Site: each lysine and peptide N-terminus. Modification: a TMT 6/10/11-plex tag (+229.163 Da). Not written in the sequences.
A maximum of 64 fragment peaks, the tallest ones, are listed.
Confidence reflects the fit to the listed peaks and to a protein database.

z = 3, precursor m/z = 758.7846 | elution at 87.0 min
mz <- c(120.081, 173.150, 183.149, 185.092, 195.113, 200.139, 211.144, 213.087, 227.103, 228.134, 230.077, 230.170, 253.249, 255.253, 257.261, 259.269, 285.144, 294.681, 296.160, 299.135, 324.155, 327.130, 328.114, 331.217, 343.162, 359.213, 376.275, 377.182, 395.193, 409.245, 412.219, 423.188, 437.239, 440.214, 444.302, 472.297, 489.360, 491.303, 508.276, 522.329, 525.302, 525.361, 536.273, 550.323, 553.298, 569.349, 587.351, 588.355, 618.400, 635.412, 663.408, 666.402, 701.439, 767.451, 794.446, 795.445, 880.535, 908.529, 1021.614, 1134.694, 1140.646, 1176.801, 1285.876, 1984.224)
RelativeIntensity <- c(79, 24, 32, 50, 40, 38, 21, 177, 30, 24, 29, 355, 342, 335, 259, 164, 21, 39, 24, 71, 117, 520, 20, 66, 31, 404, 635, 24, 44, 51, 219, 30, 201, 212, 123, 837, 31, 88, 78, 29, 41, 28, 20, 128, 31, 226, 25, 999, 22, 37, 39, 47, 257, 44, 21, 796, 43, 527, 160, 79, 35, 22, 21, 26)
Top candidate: EIPPELILPDNILPDK (confidence 99%)
Mods: only the fixed ones
Theoretical neutral mass: 2273.3288 Da
Explained intensity: 78%
Backbone bonds with an ion: 12 of 15
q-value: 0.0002
From protein: Gamma carbonic anhydrase 2 (KIW84_050530, A0A9D4WJY9)
Ion assignments: {"internal IP-CO": 183.149, "internal PD-CO": 185.092, "internal PP": 195.113, "internal NI-CO": 200.139, "internal IP": 211.144, "internal PD": 213.087, "internal PE": 227.103, "internal NI": 228.134, "internal DN": 230.077, "whole tag": 230.170, "y3²⁺": 294.681, "internal PPE": 324.155, "internal PDN": 327.130, "a1": 331.217, "internal DNI": 343.162, "b1": 359.213, "y1": 376.275, "internal IPPE": 437.239, "internal LPDN": 440.214, "a2": 444.302, "b2": 472.297, "y2": 491.303, "internal PPELI": 550.323, "internal PDNIL": 553.298, "b3": 569.349, "y3": 588.355, "internal PPELIL": 663.408, "b4": 666.402, "y4": 701.439, "a5": 767.451, "b5": 795.445, "a6": 880.535, "b6": 908.529, "b7": 1021.614, "b8": 1134.694, "y8": 1140.646}

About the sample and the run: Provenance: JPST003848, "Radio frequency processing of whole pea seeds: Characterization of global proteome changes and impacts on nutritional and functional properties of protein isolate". The sample was sourced from Lathyrus oleraceus subsp. oleraceus. Protease: trypsin. Recorded on Q Exactive.